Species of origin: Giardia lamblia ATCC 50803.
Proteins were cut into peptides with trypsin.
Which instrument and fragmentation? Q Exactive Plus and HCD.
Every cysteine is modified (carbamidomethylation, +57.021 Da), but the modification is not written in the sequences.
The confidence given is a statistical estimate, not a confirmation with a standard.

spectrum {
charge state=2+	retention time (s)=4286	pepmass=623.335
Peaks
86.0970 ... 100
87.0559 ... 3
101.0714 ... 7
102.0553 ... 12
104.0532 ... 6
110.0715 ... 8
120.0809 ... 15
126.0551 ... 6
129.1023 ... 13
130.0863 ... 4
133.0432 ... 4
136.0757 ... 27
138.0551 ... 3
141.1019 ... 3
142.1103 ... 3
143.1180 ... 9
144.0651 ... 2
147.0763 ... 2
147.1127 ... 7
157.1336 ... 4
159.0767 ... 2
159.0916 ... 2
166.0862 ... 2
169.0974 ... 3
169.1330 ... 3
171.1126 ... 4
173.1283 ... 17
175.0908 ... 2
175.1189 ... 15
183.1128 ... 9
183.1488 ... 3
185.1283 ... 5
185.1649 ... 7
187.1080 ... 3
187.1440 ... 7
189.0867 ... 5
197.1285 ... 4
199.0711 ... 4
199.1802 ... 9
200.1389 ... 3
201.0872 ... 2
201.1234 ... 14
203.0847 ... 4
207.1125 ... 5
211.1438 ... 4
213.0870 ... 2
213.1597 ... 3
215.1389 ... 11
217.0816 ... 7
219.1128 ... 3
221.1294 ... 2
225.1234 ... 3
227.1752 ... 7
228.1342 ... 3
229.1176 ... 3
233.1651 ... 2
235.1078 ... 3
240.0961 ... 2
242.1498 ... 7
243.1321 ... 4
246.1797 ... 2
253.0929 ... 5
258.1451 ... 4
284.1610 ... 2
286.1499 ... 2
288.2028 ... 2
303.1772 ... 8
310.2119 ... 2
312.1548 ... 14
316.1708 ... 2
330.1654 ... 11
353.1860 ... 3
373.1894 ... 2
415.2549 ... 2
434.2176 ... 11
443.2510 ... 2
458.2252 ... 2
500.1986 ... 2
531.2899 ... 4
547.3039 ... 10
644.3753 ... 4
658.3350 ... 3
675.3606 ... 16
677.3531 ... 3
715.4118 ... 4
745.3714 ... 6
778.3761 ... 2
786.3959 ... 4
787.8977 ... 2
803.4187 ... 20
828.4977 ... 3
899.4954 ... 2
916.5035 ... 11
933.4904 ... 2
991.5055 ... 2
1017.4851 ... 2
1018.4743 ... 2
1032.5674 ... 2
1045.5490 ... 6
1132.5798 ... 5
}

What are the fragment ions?
y1 (175.1189) | y2 (303.1772) | y3 (434.2176) | y4 (547.3039) | y5 (675.3606) | y6 (803.4187) | y7 (916.5035) | y8 (1045.5490) | y9 (1132.5798) | b2 (201.1234) | b3 (330.1654) | b4 (443.2510) | y2-NH3 (286.1499) | y5-NH3 (658.3350) | y6-NH3 (786.3959) | b2-H2O (183.1128) | b3-H2O (312.1548) | a2 (173.1283) | a4 (415.2549) | internal SE-CO (189.0867) | internal SE-H2O (199.0711) | internal EL-CO (215.1389) | internal SE (217.0816) | internal EL-H2O (225.1234) | internal LQ (242.1498) | internal EL (243.1321) | internal QLM (373.1894) | internal SELQ (458.2252) | imm(L/I) (86.0970) | imm(Q) (101.0714) | imm(E) (102.0553) | imm(M) (104.0532)

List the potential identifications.
LSELQQLMQR
ID confidence: 0.99

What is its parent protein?
Ankyrin repeat protein 1 (GL50803_00112557, A8B861, Giardia intestinalis), residues 201 to 210.